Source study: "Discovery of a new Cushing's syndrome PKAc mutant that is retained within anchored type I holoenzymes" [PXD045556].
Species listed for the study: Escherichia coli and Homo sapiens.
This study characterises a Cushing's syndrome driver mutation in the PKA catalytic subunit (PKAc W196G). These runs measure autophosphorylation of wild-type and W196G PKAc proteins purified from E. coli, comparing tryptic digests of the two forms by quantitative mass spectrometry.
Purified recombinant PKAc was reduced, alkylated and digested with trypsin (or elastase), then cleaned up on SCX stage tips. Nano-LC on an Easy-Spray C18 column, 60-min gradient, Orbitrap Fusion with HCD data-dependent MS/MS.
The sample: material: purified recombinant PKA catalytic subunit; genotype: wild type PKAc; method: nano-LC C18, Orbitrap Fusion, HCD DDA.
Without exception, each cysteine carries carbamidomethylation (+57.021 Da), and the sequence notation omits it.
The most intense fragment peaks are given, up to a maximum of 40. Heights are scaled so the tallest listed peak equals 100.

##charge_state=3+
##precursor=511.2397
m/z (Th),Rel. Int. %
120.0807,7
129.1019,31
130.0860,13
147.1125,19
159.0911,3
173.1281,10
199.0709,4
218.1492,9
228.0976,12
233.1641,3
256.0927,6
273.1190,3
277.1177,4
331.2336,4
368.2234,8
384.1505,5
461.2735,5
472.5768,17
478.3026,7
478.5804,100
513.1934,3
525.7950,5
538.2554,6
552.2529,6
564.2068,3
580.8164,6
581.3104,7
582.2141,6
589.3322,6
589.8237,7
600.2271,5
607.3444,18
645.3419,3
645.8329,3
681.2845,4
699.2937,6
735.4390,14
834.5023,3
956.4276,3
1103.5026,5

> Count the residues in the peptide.
Peptide length = 13 residues.

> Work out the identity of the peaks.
[(147.1125, "y1 +K"), (218.1492, "y2 +A"), (331.2336, "y3 +L"), (478.3026, "y4 +F"), (607.3444, "y5 +E"), (735.4390, "y6 +K"), (368.2234, "y6^2+"), (834.5023, "y7 +V"), (461.2735, "y8^2+ +S"), (525.7950, "y9^2+ +E"), (589.8237, "y10^2+ +Q"), (129.1019, "y1-H2O"), (130.0860, "y1-NH3"), (589.3322, "y5-H2O"), (580.8164, "y10-H2O^2+"), (581.3104, "y10-NH3^2+"), (645.3419, "y11-H2O^2+"), (645.8329, "y11-NH3^2+"), (256.0927, "b3-H3PO4"), (384.1505, "b4-H3PO4"), (513.1934, "b5-H3PO4"), (600.2271, "b6-H3PO4"), (699.2937, "b7-H3PO4"), (956.4276, "b9-H3PO4"), (1103.5026, "b10-H3PO4"), (552.2529, "b10-H3PO4^2+"), (478.5804, "parent-H3PO4^3+"), (277.1177, "internal EF"), (120.0807, "Imm-F")]

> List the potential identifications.
GS[+79.9663]EQESVKEFLAK
How sure: very strong

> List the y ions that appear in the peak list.
y1, y2, y3, y4, y5, y6, y7, y8, y9 and y10.

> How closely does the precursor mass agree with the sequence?
Compared with the calculated m/z (511.2395), the error amounts to +0.4 ppm.

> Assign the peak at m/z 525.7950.
The identity of the m/z 525.7950 peak is y9^2+: the last 9 residues (ESVKEFLAK), charge 2+.